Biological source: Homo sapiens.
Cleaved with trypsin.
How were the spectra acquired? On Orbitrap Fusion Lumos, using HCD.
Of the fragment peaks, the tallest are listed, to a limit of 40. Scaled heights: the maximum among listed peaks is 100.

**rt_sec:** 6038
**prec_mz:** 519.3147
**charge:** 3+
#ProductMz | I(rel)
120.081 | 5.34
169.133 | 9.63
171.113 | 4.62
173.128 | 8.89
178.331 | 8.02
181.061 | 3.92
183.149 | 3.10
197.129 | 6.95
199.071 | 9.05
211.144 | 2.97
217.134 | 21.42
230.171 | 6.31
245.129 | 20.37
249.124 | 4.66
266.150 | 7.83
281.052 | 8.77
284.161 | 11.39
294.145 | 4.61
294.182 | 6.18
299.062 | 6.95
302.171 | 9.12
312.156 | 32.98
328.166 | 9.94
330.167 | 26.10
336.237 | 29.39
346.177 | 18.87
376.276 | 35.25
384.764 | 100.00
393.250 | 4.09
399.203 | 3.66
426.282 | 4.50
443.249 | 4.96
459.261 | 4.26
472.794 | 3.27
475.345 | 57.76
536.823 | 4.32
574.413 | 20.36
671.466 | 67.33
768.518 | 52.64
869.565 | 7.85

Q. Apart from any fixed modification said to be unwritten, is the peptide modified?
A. Yes: acetylation on the N-terminus and a TMT 6/10/11-plex tag on K12.

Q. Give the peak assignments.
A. 376.276 y1 +K[TMT6plex], 475.345 y2 +V, 574.413 y3 +V, 671.466 y4 +P, 336.237 y4++, 768.518 y5 +P, 384.764 y5++, 869.565 y6 +T, 330.167 b3 +[Acetyl]-SSI, 443.249 b4 +L, 426.282 y6-H2O++, 199.071 b2-H2O, 312.156 b3-H2O, 302.171 a3, 169.133 internal PV-CO, 183.149 internal LP-CO, 197.129 internal PV, 211.144 internal LP, 217.134 internal PF-CO, 245.129 internal PF, 249.124 internal FT, 294.182 internal PPV, 328.166 internal PFT-H2O, 346.177 internal PFT, 393.250 internal PPVV, 459.261 internal LPFT, 120.081 imm(F), 230.171 cleaved tag

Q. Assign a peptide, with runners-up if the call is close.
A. [Acetyl]-SSILPFTPPVVK[TMT6plex]
Chance of being right: 99%
Other possibilities: nothing close